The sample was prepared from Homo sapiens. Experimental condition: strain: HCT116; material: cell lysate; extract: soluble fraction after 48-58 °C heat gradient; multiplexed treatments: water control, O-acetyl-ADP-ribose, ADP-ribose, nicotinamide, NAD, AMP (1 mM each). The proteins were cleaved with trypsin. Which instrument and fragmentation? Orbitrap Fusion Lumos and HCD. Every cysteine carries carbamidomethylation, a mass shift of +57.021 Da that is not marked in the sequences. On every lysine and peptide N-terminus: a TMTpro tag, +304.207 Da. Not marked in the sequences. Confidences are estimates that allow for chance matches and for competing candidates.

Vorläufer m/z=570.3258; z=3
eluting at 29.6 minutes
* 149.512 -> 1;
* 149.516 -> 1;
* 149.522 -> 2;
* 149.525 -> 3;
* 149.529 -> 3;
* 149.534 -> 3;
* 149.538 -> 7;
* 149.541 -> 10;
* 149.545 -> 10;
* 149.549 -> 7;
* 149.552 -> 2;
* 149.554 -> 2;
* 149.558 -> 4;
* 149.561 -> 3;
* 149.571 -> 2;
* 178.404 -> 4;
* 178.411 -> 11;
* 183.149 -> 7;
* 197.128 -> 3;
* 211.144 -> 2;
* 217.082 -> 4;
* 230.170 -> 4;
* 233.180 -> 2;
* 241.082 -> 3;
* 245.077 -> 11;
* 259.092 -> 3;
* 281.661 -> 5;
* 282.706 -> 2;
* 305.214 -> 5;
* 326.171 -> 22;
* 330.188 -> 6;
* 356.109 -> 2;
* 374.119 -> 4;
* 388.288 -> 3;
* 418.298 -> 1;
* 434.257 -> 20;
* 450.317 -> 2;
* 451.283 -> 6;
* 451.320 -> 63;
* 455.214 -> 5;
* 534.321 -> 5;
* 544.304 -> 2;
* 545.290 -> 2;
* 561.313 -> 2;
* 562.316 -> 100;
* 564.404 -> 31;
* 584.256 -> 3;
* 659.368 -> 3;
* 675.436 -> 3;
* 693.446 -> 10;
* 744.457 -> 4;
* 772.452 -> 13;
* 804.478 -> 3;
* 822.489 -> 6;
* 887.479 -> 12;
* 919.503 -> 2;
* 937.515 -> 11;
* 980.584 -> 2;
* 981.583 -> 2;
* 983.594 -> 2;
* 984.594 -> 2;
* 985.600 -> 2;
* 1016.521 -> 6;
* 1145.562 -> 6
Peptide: EQPLDEELK
Confidence in the match: 0.99
Theoretical neutral mass: 1707.9540 Da; Backbone bonds with an ion: 8 of 8; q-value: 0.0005; Precursor neutral mass: 1707.956 Da; Order taken from the database: none
Explained peaks:
* 149.512 -> 1 unassigned;
* 149.516 -> 1 unassigned;
* 149.522 -> 2 unassigned;
* 149.525 -> 3 unassigned;
* 149.529 -> 3 unassigned;
* 149.534 -> 3 unassigned;
* 149.538 -> 7 unassigned;
* 149.541 -> 10 unassigned;
* 149.545 -> 10 unassigned;
* 149.549 -> 7 unassigned;
* 149.552 -> 2 unassigned;
* 149.554 -> 2 unassigned;
* 149.558 -> 4 unassigned;
* 149.561 -> 3 unassigned;
* 149.571 -> 2 unassigned;
* 178.404 -> 4 unassigned;
* 178.411 -> 11 unassigned;
* 183.149 -> 7 internal PL-CO;
* 197.128 -> 3 unassigned;
* 211.144 -> 2 internal PL;
* 217.082 -> 4 internal DE-CO;
* 230.170 -> 4 unassigned;
* 233.180 -> 2 unassigned;
* 241.082 -> 3 internal EE-H2O;
* 245.077 -> 11 internal DE;
* 259.092 -> 3 internal EE;
* 281.661 -> 5 unassigned;
* 282.706 -> 2 y2++;
* 305.214 -> 5 intact tag;
* 326.171 -> 22 internal PLD;
* 330.188 -> 6 unassigned;
* 356.109 -> 2 internal DEE-H2O;
* 374.119 -> 4 internal DEE;
* 388.288 -> 3 unassigned;
* 418.298 -> 1 unassigned;
* 434.257 -> 20 b1;
* 450.317 -> 2 unassigned;
* 451.283 -> 6 unassigned;
* 451.320 -> 63 y1;
* 455.214 -> 5 internal PLDE;
* 534.321 -> 5 a2;
* 544.304 -> 2 b2-H2O;
* 545.290 -> 2 b2-NH3;
* 561.313 -> 2 unassigned;
* 562.316 -> 100 b2;
* 564.404 -> 31 y2;
* 584.256 -> 3 internal PLDEE;
* 659.368 -> 3 b3;
* 675.436 -> 3 y3-H2O;
* 693.446 -> 10 y3;
* 744.457 -> 4 a4;
* 772.452 -> 13 b4;
* 804.478 -> 3 y4-H2O;
* 822.489 -> 6 y4;
* 887.479 -> 12 b5;
* 919.503 -> 2 y5-H2O;
* 937.515 -> 11 y5;
* 980.584 -> 2 unassigned;
* 981.583 -> 2 unassigned;
* 983.594 -> 2 unassigned;
* 984.594 -> 2 unassigned;
* 985.600 -> 2 unassigned;
* 1016.521 -> 6 b6;
* 1145.562 -> 6 b7